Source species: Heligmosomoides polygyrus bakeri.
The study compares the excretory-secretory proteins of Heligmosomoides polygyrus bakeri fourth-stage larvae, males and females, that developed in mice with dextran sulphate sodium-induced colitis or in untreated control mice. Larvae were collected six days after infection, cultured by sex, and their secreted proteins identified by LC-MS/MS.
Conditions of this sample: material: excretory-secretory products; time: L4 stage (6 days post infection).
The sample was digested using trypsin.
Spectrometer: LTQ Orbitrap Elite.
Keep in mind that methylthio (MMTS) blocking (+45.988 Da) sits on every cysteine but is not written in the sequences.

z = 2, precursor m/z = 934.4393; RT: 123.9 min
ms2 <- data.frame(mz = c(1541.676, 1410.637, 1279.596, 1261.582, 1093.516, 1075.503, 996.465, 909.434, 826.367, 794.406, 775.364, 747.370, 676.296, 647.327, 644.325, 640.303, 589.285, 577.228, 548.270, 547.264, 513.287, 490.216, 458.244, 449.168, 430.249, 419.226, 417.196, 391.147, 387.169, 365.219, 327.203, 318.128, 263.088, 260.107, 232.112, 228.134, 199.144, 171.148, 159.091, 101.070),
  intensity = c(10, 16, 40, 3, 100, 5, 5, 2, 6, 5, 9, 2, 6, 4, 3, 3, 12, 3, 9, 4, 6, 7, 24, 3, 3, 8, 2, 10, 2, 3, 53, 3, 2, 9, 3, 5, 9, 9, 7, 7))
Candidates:
1. VVQMMWPSDFVEGSQK, 99%
Theoretical neutral mass: 1866.8644 Da | Mass error: -0.2 ppm | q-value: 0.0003 | Taxon: Heligmosomoides polygyrus | Neutral mass: 1866.864 Da
Peak labels:
1093.516,y10
327.203,b3
1279.596,y11
458.244,b4
1410.637,y12
589.285,b5
391.147,internal QMM
1541.676,y13
775.364,b6
199.144,b2
260.107,internal QM
548.270,y5
171.148,a2
419.226,y4
101.070,Imm-Q
490.216,internal VQMM
159.091,Imm-W
826.367,y14-H2O^2
794.406,y7
996.465,y9
1075.503,y10-H2O
228.134,internal VQ
547.264,y10^2
430.249,a4
449.168,internal MMW
577.228,internal QMMW
640.303,y11^2
232.112,internal QM-CO
1261.582,y11-H2O
318.128,internal MW
263.088,internal MM
909.434,y8
747.370,a6